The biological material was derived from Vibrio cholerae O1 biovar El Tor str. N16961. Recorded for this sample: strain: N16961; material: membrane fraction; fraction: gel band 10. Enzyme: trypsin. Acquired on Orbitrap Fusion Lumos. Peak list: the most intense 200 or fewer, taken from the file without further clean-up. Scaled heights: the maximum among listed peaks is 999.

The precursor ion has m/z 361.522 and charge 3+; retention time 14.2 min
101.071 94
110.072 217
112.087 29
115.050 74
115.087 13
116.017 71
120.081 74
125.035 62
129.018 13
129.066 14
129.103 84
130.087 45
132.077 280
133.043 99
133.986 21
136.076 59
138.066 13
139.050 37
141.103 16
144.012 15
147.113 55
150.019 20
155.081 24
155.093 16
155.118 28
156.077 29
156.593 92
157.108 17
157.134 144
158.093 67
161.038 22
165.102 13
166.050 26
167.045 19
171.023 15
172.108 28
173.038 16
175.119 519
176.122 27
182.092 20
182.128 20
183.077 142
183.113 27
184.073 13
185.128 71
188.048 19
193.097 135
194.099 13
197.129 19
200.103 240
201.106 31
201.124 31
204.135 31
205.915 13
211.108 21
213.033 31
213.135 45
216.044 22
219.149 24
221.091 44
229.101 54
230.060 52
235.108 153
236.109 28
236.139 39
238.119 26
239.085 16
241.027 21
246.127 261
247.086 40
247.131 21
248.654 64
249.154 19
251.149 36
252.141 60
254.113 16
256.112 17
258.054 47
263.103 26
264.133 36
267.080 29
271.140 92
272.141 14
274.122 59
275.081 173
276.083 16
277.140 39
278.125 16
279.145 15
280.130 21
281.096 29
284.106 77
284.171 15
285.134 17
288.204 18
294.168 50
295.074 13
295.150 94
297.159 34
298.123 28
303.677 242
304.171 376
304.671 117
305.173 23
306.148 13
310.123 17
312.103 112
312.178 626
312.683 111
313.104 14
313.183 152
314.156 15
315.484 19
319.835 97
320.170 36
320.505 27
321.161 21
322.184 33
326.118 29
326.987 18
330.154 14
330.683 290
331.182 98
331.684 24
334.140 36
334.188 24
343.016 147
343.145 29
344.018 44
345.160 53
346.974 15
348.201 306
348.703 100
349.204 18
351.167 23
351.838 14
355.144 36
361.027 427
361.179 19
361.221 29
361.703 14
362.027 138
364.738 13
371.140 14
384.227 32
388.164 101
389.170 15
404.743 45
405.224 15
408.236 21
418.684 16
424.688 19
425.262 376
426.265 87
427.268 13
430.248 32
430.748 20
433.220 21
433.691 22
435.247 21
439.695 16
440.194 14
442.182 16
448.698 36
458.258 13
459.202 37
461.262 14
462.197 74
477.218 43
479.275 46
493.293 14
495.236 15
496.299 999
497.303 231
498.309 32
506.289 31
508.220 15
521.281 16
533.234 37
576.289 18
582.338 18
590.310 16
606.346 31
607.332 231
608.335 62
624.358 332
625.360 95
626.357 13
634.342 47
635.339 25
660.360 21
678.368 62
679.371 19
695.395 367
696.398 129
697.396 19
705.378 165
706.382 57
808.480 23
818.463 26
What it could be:
#1 NC(cam)LAQAIHR (99%)
Modifications: carbamidomethylation on C2; Elemental formula: C44H75N17O13S; Explained intensity: 57%; Bond coverage: 7 of 8; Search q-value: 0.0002; Species: Vibrio cholerae; Order not shown by the fragments: N1-C2
Peaks accounted for:
175.119,y1
312.178,y2
156.593,y2++
425.262,y3
213.135,y3++
496.299,y4
248.654,y4++
624.358,y5
695.395,y6
348.201,y6++
808.480,y7
404.743,y7++
275.081,b2
388.164,b3
459.202,b4
157.108,y1-H2O
158.093,y1-NH3
294.168,y2-H2O
295.150,y2-NH3
408.236,y3-NH3
479.275,y4-NH3
607.332,y5-NH3
304.171,y5-NH3++
678.368,y6-NH3
258.054,b2-NH3
371.140,b3-NH3
247.086,a2
157.134,internal LA-CO
172.108,internal AQ-CO
185.128,internal LA
200.103,internal AQ
246.127,internal C(cam)L-CO
251.149,internal IH
271.140,internal AQA
274.122,internal C(cam)L
345.160,internal C(cam)LA
384.227,internal LAQA
101.071,Imm-Q
110.072,Imm-H
112.087,Imm-R-NH3
133.043,Imm-C(cam)
176.122,y1 isotope
201.106,internal AQ isotope
247.131,internal C(cam)L-CO isotope
249.154,y4++ isotope
272.141,internal AQA isotope
276.083,b2 isotope
304.671,y5-NH3++ isotope
305.173,y5-NH3++ 2nd isotope
313.183,y2 isotope
348.703,y6++ isotope
349.204,y6++ 2nd isotope
389.170,b3 isotope
426.265,y3 isotope
427.268,y3 2nd isotope
497.303,y4 isotope
498.309,y4 2nd isotope
608.335,y5-NH3 isotope
625.360,y5 isotope
679.371,y6-NH3 isotope
696.398,y6 isotope
697.396,y6 2nd isotope